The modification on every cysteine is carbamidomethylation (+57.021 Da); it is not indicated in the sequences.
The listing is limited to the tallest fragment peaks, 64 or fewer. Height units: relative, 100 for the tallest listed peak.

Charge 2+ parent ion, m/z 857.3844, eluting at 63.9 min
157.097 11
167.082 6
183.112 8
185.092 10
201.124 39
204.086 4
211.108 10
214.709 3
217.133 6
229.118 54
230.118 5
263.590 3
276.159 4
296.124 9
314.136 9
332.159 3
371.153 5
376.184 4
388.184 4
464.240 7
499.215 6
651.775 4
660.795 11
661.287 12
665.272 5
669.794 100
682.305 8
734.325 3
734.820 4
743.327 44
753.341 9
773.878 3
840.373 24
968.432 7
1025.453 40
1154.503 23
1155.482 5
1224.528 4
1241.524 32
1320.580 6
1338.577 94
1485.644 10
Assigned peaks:
- 276.159: y2 +EK
- 464.240: y4 +ST
- 682.305: y5 +W(diox)
- 753.341: y6 +A
- 840.373: y7 +S
- 968.432: y8 +Q
- 1025.453: y9 +G
- 1154.503: y10 +E
- 1241.524: y11 +S
- 1338.577: y12 +P
- 669.794: y12^2
- 1485.644: y13 +F
- 743.327: y13^2
- 229.118: b2 +EV
- 376.184: b3 +F
- 665.272: y5-NH3
- 1320.580: y12-H2O
- 660.795: y12-H2O^2
- 661.287: y12-NH3^2
- 734.325: y13-H2O^2
- 734.820: y13-NH3^2
- 211.108: b2-H2O
- 201.124: a2
- 157.097: internal-PS-CO
- 167.082: internal-PS-H2O
- 185.092: internal-PS
- 296.124: internal-PSE-H2O
- 314.136: internal-PSE
- 332.159: internal-FPS
- 371.153: internal-PSEG
- 499.215: internal-PSEGQ
Ranked matches:
* EVFPSEGQSAW(diox)STEK (fairly high)
Mods: dioxidation on W11
Formula: C74H108N18O29
Monoisotopic mass: 1712.7530 Da
Precursor mass error: +0.8 ppm
Cleavages seen: 11 of 14
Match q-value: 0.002
Source protein: Uncharacterized protein (RvY_10479-1, A0A1D1VEZ1)
Location: 132-146
Taxon: Ramazzottius varieornatus
Neutral mass: 1712.754 Da
Order taken from the database: E1-V2, S12-T13, E14-K15

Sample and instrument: The study's record names Ramazzottius varieornatus and Hypsibius exemplaris. The sample: material: storage cells; treatment: starved 48 h. Protease: trypsin. Instrument: Orbitrap Exploris 480, HCD.